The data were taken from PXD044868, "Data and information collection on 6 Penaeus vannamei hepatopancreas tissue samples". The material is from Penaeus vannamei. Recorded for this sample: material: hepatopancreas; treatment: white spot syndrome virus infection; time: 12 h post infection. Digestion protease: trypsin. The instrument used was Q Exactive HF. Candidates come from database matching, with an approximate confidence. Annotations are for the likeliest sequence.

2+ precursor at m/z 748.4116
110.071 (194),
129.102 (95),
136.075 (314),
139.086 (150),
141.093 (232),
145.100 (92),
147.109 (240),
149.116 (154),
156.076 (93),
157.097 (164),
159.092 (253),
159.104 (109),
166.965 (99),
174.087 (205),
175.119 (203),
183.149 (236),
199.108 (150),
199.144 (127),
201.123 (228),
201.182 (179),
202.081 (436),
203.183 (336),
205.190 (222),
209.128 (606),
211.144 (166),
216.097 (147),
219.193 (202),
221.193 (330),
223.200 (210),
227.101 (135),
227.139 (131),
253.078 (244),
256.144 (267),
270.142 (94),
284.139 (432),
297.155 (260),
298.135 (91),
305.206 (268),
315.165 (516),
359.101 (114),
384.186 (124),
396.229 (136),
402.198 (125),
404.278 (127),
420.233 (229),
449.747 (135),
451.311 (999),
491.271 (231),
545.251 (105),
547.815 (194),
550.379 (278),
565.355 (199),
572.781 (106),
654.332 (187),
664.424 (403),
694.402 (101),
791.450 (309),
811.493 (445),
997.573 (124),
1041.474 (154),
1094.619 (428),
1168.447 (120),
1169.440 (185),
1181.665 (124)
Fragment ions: y1 451.311; y2 550.379; y3 664.424; y4 811.493; y5 997.573; y6 1094.619; y6(2+) 547.815; y7 1181.665; b2 202.081; b3 315.165; b4 402.198; b3-H2O 297.155; b3-NH3 298.135; b4-H2O 384.186; a2 174.087; internal PWFN 545.251; W immonium 159.092
Ranking:
  NSLSPWFNVK[iTRAQ8plex]: very high, 99%
Chemical formula: C63[13C]7H106N17[15N]O18; Mass error: -3.4 ppm; Share of listed intensity explained: 36%; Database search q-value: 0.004; Precursor neutral mass: 1494.809 Da; Order not shown by the fragments: N1-S2